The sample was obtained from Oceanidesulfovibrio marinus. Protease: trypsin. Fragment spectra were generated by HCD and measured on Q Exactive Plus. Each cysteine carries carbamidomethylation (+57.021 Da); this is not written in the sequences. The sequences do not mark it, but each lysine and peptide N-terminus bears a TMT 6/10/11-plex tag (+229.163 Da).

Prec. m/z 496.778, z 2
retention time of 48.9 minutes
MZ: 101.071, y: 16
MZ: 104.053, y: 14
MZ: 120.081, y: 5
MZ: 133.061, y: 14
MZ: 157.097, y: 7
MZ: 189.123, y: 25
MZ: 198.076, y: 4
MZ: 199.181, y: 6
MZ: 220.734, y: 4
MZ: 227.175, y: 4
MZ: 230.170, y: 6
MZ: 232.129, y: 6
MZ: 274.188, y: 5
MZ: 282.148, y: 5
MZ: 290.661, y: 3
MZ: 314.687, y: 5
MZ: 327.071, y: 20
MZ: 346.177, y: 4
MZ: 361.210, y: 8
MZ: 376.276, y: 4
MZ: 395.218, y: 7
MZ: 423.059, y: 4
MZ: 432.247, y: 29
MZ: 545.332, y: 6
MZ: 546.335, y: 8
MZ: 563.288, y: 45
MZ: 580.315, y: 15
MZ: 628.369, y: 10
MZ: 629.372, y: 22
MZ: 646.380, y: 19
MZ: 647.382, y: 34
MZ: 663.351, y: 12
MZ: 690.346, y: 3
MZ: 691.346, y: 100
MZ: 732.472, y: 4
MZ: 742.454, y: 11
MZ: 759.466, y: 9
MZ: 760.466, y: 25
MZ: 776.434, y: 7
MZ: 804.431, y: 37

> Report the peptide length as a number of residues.
7 residues in total.

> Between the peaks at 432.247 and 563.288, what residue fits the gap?
The peaks are 131.041 apart, matching methionine (M) with residue mass 131.040.

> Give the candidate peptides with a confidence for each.
MAMQLLG
ID confidence: fairly confident, 90%

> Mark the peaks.
101.071	Imm-Q
104.053	Imm-M
189.123	y2
199.181	int LL-CO
227.175	int LL
230.170	whole tag
361.210	b1
432.247	b2
563.288	b3
663.351	a4
691.346	b4
776.434	a5
804.431	b5

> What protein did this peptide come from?
Flagellin (DQK91_00320, A0A6P1ZKT9), residues 289 to 295 (other genes whose proteins hold it: 2).

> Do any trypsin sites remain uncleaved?
None present.